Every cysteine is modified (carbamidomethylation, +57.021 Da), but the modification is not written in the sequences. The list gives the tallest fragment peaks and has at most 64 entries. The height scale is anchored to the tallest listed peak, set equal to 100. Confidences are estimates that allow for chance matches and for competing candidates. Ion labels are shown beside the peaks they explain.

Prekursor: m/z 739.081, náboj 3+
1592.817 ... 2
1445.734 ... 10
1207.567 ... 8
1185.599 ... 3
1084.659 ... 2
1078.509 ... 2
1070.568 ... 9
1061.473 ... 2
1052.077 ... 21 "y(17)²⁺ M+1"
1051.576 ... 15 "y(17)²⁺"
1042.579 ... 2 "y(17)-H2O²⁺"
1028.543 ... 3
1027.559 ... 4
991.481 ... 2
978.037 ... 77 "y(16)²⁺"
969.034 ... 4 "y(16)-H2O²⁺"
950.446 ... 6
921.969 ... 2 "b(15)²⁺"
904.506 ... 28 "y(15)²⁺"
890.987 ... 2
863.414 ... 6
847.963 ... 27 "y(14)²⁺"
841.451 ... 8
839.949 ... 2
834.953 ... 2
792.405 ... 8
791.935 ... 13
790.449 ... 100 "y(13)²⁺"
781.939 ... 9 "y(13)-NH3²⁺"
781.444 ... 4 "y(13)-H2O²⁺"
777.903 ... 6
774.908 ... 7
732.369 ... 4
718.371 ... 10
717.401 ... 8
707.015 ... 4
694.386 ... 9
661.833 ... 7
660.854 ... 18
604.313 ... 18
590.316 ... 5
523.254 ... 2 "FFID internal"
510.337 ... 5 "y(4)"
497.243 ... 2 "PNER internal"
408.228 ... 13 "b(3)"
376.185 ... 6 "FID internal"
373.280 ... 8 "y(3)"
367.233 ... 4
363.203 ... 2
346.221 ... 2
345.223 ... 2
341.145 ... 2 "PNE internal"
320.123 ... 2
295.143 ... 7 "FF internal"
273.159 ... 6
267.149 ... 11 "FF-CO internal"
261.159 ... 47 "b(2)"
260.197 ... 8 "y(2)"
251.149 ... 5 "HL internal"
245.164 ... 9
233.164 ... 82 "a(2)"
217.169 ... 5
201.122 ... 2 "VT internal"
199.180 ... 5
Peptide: IFFIDPNERPVTLYHLLK - 90%
Theoretical neutral mass: 2214.2201 Da
From protein: YEATS domain-containing protein 4 (YEATS4, O95619)
Organism: Homo sapiens
Precursor neutral mass: 2214.221 Da

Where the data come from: The sample was taken from Homo sapiens. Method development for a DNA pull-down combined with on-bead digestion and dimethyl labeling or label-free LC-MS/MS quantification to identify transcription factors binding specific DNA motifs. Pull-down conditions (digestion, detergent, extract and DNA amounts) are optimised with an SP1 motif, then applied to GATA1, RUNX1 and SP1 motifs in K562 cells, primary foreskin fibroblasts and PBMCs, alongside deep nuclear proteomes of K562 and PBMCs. Conditions of this sample: strain: K562; treatment: none (nuclear proteome); extract: nuclear extract, FASP digest; method: label-free, SAX fractionation; fraction: SAX pH 3. The proteins were cleaved with trypsin. Fragmentation: HCD.